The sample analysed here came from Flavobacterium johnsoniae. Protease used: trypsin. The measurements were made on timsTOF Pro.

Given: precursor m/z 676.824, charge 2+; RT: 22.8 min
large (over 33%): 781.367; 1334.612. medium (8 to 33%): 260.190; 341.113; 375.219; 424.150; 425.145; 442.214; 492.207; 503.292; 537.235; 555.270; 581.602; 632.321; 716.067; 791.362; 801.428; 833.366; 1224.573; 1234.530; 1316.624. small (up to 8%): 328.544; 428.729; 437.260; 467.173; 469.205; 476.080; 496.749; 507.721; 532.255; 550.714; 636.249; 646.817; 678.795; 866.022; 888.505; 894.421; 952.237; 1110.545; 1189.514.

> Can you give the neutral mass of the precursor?
Neutral mass = 2 × (m/z − 1.00728) = 1351.633 Da.

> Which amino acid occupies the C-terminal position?
Lysine, written K.

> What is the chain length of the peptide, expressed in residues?
Length: 11 residues.

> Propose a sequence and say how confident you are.
QNDTIYDQDIK, probability 99%

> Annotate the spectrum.
375.219 y_3; 503.292 y_4; 781.367 y_6; 1110.545 y_9; 1224.573 y_10; 341.113 b_3-NH3; 1189.514 b_10-NH3

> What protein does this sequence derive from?
23S rRNA m(5)U-1939 methyltransferase (SAMN05444388_105246, A0A1M5P5U8), residues 266 to 276 (not unique: other genes encoding it, 1).

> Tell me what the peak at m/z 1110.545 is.
You are looking at y_9 at m/z 1110.545, which corresponds to the last 9 residues (DTIYDQDIK), charge 1+.

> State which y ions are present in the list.
y3, y4, y6, y9 and y10.